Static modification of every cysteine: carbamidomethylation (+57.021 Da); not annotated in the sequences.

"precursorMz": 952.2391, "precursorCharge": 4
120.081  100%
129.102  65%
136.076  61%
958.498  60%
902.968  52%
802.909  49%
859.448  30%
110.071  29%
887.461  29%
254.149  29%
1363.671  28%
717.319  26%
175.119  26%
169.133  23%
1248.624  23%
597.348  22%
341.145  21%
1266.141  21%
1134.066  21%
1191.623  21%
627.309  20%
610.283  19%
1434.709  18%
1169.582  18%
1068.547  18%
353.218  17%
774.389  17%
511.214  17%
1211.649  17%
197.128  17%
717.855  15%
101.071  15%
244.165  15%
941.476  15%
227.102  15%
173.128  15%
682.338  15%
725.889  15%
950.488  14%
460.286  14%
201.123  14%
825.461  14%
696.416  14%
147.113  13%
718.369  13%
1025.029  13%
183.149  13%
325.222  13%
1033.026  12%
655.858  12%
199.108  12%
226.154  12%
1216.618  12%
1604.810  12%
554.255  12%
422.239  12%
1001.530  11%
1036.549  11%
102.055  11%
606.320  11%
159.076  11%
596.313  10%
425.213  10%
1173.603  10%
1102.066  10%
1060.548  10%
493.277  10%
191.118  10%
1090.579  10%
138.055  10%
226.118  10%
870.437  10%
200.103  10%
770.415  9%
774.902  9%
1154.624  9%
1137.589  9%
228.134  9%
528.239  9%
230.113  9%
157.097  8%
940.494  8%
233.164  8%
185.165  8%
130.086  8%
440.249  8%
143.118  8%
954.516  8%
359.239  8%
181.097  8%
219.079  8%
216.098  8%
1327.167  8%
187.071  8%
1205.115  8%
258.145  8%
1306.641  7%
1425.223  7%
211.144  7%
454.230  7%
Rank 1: VGAADNVFLAPVGVSAAMAM[+15.9949]LSLGLAGDTHQEVHTALR - 60%; else VGAADNVFLAPVGVSAAM[+15.9949]AMLSLGLAGDTHQEVHTALR - 40%
Positional isomers that this scan does not fully resolve.
Observed mass: 3804.927 Da
Fragment annotation for the leading candidate:
101.071 immonium Q
102.055 immonium E
110.071 immonium H
120.081 immonium F
129.102 a2
157.097 b2
159.076 int. SA
169.133 int. PV-CO
173.128 int. LS-CO
175.119 y1
187.071 int. AD
197.128 int. PV
200.103 int. GAA
201.123 int. LS
219.079 int. AM[+15.9949]
228.134 b3
230.113 int. SAA
254.149 int. PVG
258.145 int. VSA
353.218 int. PVGV
359.239 y3
440.249 int. PVGVS
460.286 y4
511.214 b6-NH3
528.239 b6
596.313 y10 2+
597.348 y5
610.283 b7-NH3
627.309 b7
682.338 y12 2+
696.416 y6
717.855 y13 2+
802.909 y15 2+
825.461 y7
859.448 y16 2+
870.437 b9-NH3
887.461 b9
902.968 y17 2+
940.494 b10-H2O
941.476 b10-NH3
958.498 b10
1033.026 y19 2+
1036.549 y20-CH4SO 2+
1060.548 y31 3+
1068.547 y20 2+
1090.579 y9
1102.066 y21-CH4SO 2+
1134.066 y21 2+
1137.589 b12-NH3
1154.624 b12
1169.582 y22 2+
1191.623 y10
1205.115 y23 2+
1211.649 b13
1216.618 y24-CH4SO 2+
1248.624 y24 2+
1306.641 y11
1363.671 y12
1434.709 y13
1604.810 y15

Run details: Digestion enzyme: trypsin. The instrument used was Q Exactive HF-X.